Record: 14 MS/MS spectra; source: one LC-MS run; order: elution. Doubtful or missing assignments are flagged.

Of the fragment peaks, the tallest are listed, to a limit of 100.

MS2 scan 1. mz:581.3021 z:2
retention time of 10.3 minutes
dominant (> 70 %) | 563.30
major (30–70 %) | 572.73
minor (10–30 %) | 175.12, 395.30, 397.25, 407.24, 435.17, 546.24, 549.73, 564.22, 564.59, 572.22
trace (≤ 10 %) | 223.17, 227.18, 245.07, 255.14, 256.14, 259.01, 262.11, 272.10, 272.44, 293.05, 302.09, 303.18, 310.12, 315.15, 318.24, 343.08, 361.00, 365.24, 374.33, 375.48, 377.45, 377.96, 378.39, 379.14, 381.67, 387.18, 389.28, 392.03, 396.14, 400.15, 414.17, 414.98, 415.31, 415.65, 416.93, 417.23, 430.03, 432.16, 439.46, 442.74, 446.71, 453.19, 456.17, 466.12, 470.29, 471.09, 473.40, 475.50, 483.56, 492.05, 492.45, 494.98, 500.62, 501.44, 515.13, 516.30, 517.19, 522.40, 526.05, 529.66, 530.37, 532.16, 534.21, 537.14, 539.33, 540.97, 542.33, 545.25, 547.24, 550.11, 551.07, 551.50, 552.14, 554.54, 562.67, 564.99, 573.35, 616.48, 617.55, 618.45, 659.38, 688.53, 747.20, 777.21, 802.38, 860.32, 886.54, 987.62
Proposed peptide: not identified

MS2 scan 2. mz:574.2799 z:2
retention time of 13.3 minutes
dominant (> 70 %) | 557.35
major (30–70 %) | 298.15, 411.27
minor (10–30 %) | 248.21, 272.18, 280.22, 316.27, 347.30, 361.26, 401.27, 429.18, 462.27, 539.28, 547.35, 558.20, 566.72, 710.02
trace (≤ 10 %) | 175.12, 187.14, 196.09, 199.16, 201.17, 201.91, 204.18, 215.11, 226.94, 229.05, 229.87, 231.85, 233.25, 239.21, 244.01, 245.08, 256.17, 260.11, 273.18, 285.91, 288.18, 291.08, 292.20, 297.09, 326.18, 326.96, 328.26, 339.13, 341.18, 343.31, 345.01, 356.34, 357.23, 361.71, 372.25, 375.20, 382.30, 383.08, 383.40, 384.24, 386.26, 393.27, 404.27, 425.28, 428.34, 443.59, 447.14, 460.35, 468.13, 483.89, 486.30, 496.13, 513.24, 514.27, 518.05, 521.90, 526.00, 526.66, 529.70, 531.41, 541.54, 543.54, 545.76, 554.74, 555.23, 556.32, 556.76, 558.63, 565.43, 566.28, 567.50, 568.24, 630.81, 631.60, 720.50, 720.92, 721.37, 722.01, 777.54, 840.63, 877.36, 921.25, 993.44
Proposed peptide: not identified

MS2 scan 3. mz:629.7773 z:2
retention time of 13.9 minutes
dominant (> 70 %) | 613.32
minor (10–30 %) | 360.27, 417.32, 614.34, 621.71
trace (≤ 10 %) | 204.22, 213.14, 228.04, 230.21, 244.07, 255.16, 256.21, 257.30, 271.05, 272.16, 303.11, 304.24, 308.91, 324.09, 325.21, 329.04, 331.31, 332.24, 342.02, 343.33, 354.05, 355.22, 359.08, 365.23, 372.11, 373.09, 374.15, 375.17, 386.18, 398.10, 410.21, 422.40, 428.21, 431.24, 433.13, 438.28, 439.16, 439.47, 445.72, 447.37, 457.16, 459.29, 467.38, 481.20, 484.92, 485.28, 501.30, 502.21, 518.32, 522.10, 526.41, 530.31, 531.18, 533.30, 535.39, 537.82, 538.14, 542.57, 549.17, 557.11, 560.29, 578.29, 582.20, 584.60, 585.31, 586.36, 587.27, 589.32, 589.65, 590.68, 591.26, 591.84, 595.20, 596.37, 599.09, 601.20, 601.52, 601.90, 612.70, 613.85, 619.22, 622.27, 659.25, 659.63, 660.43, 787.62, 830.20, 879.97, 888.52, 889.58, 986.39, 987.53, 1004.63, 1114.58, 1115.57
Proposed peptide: not identified

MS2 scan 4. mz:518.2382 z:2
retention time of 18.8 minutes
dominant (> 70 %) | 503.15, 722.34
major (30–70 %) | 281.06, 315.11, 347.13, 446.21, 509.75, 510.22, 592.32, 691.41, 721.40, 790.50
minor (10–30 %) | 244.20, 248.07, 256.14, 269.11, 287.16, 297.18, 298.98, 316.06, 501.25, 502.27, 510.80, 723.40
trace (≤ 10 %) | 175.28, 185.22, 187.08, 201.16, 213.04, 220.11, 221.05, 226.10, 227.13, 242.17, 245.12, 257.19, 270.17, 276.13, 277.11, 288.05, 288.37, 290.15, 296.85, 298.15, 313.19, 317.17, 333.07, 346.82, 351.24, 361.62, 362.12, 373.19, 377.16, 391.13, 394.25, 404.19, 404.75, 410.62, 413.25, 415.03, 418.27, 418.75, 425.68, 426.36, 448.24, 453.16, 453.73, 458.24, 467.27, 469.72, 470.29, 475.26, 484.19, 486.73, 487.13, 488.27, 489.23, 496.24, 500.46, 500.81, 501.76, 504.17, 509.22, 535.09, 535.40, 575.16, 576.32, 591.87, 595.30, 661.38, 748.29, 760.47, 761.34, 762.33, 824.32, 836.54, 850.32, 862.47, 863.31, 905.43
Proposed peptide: unassigned

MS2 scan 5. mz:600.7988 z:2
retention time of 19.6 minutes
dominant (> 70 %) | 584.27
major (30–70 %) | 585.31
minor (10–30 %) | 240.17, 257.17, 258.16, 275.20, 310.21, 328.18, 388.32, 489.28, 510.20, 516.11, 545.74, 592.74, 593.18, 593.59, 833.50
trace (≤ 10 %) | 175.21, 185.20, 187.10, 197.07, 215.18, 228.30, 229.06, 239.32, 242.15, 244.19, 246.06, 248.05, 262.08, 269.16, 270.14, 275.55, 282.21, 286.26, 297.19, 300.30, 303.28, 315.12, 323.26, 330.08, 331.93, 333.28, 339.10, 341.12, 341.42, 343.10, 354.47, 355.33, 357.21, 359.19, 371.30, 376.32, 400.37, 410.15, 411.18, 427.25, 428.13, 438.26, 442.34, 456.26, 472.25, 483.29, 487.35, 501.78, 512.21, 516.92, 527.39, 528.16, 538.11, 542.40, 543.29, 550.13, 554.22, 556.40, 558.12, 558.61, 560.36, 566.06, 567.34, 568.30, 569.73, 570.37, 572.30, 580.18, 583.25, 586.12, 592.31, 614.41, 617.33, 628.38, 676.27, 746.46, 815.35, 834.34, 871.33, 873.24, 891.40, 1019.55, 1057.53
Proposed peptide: not identified

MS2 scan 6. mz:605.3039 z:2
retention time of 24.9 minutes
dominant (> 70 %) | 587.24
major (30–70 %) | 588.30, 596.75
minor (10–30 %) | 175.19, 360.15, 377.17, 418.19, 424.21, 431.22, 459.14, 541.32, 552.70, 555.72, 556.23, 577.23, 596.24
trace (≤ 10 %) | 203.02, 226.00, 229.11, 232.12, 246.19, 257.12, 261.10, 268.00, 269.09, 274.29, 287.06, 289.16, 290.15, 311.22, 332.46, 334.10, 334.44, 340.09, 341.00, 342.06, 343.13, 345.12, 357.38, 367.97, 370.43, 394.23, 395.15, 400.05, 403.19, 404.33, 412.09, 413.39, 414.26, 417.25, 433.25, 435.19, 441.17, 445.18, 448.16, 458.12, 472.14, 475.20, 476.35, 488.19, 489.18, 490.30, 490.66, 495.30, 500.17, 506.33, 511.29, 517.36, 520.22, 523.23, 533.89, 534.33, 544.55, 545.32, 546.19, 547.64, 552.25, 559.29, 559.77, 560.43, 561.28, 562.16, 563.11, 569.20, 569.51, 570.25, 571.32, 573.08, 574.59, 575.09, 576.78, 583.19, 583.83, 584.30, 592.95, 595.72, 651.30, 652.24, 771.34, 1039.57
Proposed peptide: unidentified

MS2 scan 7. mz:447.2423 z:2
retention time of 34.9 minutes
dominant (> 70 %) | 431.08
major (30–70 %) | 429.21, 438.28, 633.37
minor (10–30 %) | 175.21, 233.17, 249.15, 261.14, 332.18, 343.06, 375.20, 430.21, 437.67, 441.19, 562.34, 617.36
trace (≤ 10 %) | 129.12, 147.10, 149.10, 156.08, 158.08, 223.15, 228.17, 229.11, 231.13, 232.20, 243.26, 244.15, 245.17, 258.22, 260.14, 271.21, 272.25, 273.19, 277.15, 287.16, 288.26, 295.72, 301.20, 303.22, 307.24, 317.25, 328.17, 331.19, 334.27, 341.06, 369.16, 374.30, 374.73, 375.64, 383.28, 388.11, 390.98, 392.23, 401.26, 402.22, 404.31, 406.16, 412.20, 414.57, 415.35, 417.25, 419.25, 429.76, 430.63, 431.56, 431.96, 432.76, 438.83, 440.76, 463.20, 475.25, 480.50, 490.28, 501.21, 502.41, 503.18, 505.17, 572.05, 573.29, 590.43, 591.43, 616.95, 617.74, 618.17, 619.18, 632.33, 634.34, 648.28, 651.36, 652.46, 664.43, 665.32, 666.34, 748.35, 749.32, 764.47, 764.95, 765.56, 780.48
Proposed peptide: LFASASAAR
Confidence: highly likely
Annotation:
- precursor-H2O(2+), 438.28
- y7, 633.37
- b2, 261.14
- a2, 233.17
- y1, 175.21
- y6, 562.34
- b3, 332.18
- y4, 404.31
- b4, 419.25
- b5, 490.28
- y8, 780.48
- b4-H2O, 401.26
- y7+i, 634.34
- b2-H2O, 243.26
- b7, 648.28

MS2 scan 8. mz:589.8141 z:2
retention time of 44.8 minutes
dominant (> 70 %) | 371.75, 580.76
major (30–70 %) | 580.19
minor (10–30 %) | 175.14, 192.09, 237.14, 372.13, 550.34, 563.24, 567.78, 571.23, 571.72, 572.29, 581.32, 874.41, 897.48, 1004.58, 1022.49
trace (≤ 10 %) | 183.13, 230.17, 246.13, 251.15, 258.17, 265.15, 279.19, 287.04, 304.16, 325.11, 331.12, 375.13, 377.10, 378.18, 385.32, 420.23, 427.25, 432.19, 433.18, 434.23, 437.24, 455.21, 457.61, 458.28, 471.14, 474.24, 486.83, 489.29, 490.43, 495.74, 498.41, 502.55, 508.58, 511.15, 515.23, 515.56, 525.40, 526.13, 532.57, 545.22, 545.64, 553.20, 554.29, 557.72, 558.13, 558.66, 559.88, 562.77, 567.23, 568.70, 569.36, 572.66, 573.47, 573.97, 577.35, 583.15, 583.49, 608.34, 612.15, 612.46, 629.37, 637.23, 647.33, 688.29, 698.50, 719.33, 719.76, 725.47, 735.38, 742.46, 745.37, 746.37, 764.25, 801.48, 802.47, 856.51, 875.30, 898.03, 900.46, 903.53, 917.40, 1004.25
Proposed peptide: no peptide assigned

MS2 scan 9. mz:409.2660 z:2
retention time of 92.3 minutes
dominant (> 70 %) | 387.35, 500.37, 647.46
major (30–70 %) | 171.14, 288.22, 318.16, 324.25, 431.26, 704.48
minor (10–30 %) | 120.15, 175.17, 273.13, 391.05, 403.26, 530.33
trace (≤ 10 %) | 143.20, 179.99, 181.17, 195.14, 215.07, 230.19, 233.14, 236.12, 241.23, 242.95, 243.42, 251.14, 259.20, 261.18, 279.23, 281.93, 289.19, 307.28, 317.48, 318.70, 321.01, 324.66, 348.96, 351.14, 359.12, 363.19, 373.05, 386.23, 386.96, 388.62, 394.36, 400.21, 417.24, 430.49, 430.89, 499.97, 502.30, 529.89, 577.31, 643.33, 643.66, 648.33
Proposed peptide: LGFLVLR
Confidence: highly likely
Annotation:
- y3, 387.35
- y5, 647.46
- y4, 500.37
- b3, 318.16
- y6, 704.48
- y5(2+), 324.25
- y2, 288.22
- b4, 431.26
- b2, 171.14
- b5, 530.33
- a4, 403.26
- imm(F), 120.15
- y1, 175.17
- b6, 643.33
- a2, 143.20
- a5, 502.30
- precursor-H2O(2+), 400.21
- y5+i, 648.33

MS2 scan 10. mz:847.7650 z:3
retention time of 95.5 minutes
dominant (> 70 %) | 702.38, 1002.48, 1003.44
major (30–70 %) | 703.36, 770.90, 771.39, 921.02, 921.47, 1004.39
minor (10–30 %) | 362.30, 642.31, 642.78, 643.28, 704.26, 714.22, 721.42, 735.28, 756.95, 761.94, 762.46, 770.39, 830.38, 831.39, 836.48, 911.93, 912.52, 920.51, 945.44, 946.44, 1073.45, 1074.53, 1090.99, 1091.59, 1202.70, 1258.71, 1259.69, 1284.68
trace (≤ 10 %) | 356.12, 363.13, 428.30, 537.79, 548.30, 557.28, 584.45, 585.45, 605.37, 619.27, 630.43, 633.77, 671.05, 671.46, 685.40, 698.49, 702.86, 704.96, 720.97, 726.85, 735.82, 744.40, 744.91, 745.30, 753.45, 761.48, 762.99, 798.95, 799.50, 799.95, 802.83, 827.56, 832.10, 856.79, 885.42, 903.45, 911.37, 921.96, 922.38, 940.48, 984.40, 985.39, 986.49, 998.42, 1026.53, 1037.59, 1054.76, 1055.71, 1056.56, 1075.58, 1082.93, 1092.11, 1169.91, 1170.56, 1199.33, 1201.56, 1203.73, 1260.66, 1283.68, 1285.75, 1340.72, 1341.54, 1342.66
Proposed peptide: none found

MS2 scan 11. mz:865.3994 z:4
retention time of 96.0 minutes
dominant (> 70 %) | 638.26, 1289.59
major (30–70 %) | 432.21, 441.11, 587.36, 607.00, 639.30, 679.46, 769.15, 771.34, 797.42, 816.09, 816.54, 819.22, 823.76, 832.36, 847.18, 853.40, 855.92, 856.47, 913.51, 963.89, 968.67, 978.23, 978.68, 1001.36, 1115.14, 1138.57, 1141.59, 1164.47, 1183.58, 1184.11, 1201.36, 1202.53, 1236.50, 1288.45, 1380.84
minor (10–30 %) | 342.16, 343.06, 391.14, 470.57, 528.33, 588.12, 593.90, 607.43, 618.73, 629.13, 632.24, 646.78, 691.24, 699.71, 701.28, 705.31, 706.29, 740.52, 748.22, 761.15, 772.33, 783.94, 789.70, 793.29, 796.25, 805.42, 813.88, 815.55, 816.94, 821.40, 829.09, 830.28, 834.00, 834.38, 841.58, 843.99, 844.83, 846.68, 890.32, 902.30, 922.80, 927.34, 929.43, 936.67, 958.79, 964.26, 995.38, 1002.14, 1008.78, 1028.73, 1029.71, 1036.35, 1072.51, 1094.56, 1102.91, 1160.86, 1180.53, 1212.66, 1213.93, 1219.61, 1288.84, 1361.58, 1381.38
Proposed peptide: none found

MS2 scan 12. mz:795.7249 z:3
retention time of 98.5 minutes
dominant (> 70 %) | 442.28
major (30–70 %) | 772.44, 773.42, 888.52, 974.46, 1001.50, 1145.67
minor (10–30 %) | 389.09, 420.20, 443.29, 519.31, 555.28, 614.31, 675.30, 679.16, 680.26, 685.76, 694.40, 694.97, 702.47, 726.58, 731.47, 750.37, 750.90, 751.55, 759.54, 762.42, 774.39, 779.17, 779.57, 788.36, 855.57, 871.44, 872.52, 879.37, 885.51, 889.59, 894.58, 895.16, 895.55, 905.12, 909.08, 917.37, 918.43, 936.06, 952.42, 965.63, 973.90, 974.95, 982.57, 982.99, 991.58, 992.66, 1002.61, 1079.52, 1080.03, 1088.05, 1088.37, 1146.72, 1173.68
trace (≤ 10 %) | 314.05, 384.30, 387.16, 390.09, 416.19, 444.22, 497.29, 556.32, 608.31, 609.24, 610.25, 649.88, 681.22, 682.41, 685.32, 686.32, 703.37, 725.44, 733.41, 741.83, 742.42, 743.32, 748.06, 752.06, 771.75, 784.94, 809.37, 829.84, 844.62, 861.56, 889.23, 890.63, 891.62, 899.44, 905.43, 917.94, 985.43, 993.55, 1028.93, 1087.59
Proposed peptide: no reliable match

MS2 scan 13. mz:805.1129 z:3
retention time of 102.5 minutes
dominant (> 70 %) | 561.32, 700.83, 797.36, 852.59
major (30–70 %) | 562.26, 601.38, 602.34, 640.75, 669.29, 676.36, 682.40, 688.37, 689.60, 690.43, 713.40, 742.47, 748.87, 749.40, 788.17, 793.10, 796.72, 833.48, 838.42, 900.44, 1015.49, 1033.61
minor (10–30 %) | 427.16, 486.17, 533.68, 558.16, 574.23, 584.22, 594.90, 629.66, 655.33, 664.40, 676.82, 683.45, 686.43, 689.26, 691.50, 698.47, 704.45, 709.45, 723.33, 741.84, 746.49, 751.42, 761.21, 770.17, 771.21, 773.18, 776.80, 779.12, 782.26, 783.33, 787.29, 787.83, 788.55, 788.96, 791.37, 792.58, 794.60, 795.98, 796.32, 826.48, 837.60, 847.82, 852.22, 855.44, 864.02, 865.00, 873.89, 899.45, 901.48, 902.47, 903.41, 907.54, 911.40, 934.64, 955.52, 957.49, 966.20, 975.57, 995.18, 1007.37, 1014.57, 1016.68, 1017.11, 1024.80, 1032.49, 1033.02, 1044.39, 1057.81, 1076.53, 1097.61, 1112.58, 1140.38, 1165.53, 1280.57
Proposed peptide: none found

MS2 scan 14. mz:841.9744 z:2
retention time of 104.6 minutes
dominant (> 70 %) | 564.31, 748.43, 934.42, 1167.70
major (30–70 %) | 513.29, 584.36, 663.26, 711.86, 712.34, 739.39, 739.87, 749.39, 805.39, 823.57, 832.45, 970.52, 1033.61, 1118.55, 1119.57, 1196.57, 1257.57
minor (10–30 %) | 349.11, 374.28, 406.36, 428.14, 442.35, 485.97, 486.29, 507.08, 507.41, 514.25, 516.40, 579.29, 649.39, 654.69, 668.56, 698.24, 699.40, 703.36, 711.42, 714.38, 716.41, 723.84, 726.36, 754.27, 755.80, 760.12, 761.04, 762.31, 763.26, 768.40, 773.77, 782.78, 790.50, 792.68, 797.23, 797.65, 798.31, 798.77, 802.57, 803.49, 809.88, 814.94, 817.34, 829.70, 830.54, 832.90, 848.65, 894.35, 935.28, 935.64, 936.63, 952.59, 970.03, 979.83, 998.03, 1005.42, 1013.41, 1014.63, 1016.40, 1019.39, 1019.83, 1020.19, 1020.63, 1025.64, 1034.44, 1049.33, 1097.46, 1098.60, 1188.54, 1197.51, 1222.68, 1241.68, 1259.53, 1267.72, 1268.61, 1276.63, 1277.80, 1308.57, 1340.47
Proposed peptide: no reliable match

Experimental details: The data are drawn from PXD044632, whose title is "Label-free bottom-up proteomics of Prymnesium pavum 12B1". The sample derives from Prymnesium parvum. Conditions of this sample: strain: 12B1; material: lyophilized cell pellet; extract: tryptic peptides (urea/SDS lysate). The protease used was trypsin. Precursors were fragmented using CID; instrument: Orbitrap Fusion. Fragment masses are of low resolution, good to about 0.5 m/z.